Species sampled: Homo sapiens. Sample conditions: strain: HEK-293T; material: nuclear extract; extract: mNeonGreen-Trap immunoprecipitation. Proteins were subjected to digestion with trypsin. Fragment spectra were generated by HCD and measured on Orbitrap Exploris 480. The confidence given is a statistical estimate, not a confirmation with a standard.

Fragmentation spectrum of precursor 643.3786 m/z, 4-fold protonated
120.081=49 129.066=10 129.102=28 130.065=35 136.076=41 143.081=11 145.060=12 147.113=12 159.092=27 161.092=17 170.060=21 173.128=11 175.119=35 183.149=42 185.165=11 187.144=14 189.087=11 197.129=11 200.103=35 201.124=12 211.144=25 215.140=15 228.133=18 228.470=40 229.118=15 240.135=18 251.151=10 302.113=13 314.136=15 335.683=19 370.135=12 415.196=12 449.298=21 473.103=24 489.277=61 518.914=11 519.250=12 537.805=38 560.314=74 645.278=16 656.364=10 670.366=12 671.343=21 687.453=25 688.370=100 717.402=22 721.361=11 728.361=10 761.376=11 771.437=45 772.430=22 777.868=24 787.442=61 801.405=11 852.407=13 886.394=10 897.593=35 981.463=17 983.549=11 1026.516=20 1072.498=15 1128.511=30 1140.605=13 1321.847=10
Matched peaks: y1-H2O (129.10) | y1 (147.11) | a2 (187.14) | b2-H2O (197.13) | b2 (215.14) | y8++ (449.30) | y6 (687.45) | y8 (897.59) | y12 (1321.85)
Top candidate: ITENGLEIEHIPITLPIIASLRK (prob. 0.60)
Precursor neutral mass: 2569.485 Da